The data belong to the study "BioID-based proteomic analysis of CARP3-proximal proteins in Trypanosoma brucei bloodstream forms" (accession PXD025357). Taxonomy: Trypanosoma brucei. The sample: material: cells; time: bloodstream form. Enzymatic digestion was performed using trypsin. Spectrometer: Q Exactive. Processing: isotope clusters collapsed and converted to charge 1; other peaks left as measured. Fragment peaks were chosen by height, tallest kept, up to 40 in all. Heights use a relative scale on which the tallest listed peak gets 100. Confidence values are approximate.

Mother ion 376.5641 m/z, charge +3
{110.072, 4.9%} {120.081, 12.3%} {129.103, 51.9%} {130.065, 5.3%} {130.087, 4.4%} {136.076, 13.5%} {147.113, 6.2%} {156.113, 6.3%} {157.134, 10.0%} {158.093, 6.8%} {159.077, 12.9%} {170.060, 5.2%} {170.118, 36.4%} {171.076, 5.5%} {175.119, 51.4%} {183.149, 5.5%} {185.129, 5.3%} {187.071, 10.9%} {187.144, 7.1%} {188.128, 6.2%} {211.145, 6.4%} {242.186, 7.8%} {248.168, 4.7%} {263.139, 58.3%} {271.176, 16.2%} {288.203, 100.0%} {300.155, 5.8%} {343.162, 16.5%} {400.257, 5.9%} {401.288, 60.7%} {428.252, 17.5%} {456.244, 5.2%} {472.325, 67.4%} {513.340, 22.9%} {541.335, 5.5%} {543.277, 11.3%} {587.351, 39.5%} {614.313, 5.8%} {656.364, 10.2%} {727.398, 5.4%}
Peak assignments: 175.119 = y1 +R; 288.203 = y2 +L; 401.288 = y3 +L; 472.325 = y4 +A; 587.351 = y5 +D; 242.186 = b2 +LK; 428.252 = b4 +GE; 541.335 = b5 +I; 656.364 = b6 +D; 727.398 = b7 +A; 158.093 = y1-NH3; 271.176 = y2-NH3; 400.257 = a4; 513.340 = a5; 157.134 = AL-CO internal; 159.077 = GE-CO internal; 185.129 = AL internal; 187.071 = GE internal; 300.155 = GEI internal
Peptide call: LKGEIDALLR
Confidence: firm, 98%
Not ruled out: -
Modified residues: none
Theoretical neutral mass: 1126.6710 Da
Precursor error: -0.5 ppm
Protein match: Dynein heavy chain, putative (Tb11.02.0760, Q386I6)
Location: 998-1007
Protein's organism: Trypanosoma brucei
Observed mass: 1126.670 Da